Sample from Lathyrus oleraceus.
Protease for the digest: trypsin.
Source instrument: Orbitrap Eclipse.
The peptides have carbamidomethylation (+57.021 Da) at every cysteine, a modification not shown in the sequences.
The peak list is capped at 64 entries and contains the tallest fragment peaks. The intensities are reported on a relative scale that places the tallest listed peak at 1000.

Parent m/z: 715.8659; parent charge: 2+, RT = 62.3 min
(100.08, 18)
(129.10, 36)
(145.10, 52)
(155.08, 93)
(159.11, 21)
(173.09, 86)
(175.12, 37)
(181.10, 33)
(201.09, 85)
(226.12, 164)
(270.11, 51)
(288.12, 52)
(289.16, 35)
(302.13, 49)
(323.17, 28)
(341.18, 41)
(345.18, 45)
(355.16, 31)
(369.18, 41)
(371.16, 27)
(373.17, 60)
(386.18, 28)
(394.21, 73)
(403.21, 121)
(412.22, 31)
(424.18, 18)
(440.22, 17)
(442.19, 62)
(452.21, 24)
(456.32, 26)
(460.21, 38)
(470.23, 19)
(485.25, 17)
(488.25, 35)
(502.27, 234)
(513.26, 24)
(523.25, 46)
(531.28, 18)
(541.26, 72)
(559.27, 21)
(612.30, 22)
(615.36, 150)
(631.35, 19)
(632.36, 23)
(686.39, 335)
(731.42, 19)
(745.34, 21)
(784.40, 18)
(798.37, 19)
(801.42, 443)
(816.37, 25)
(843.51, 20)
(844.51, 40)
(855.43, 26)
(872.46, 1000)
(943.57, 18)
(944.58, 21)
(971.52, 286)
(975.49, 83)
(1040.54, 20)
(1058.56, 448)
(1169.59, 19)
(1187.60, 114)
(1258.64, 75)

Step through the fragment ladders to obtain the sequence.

The 2+ precursor ion, m/z 715.8659, has neutral mass 1429.717 Da.

Beginning at water plus a proton (19.018), read the y ions from the C-terminus:
y1 175.12: +156.10 = R
y2 289.16: +114.04 = N
y3 403.21: +114.05 = N
y4 502.27: +99.06 = V
y5 615.36: +113.09 = L/I
y6 686.39: +71.03 = A
y7 801.42: +115.03 = D
y8 872.46: +71.04 = A
y9 971.52: +99.06 = V
y10 1058.56: +87.04 = S
y11 1187.60: +129.04 = E
y12 1258.64: +71.04 = A
Subtracting the last y ion from MH+: 172.08 = perhaps A + T (order unknown)

b series, N-terminal end first, starting from the mass of a proton (1.007):
b2 173.09: +172.08 = perhaps A + T (order unknown)
b4 373.17: +200.08 = perhaps A + E (order unknown)
b5 460.21: +87.04 = S
b6 559.27: +99.06 = V
b? 745.34: +186.07 = perhaps W, or A + D, or E + G (order unknown)
b? 816.37: +71.03 = A

Together the steps give [172.08]AESVADALVNNR, with each open stretch written as its mass. Read L as L or I.

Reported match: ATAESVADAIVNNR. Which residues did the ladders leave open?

AT accounts for the 172.08 gap (calc. 172.085).
Its calculated mass is 1429.716 Da, and the precursor gives 1429.717.

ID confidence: confident, 99%
Marked peaks: 145.10 a2; 155.08 b2-H2O; 173.09 b2; 175.12 y1; 201.09 internal-AE; 226.12 b3-H2O; 270.11 internal-AES-H2O; 288.12 internal-AES; 289.16 y2; 302.13 internal-TAE; 345.18 a4; 355.16 b4-H2O; 373.17 b4; 386.18 y3-NH3; 403.21 y3; 442.19 b5-H2O; 460.21 b5; 485.25 y4-NH3; 502.27 y4; 531.28 a6; 541.26 b6-H2O; 559.27 b6; 612.30 b7-H2O; 615.36 y5; 686.39 y6; 745.34 b8; 784.40 y7-NH3; 798.37 b9-H2O; 801.42 y7; 816.37 b9; 855.43 y8-NH3; 872.46 y8; 971.52 y9; 1040.54 y10-H2O; 1058.56 y10; 1169.59 y11-H2O; 1187.60 y11; 1258.64 y12